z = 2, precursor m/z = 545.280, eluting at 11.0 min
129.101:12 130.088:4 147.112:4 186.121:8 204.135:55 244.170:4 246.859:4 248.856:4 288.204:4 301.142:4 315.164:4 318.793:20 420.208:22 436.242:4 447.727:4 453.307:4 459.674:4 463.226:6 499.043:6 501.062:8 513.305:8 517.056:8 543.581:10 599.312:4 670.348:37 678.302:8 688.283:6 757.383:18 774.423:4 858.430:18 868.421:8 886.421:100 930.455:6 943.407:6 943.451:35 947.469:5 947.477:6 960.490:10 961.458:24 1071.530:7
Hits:
1. AAIREESEGK - high
PTMs: none; Chemical formula: C44H76N14O18; Calculated monoisotopic mass: 1088.5462 Da; Matched intensity: 67%; Bond coverage: 6 of 9; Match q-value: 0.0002; Observed mass: 1088.545 Da; Order not fixed by the main ion series: I3-R4
Identified fragments: 886.42 (b8) | 204.14 (y2) | 670.35 (b6) | 943.45 (b9) | 420.21 (y4) | 757.38 (b7) | 858.43 (a8) | 129.10 (y1-H2O) | 678.30 (y6) | 868.42 (b8-H2O) | 463.23 (b9-H2O²⁺) | 930.46 (y8-NH3) | 947.48 (y8) | 130.09 (y1-NH3) | 147.11 (y1) | 315.16 (y3-H2O)

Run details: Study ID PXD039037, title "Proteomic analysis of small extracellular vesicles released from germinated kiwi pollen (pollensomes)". Sample species: Actinidia chinensis. Conditions of this sample: material: extracellular vesicles from pollen; treatment: germinated pollen; medium: germination medium (10% sucrose, boric acid, calcium nitrate). Proteins were digested with trypsin. Instrument of acquisition: TripleTOF 6600.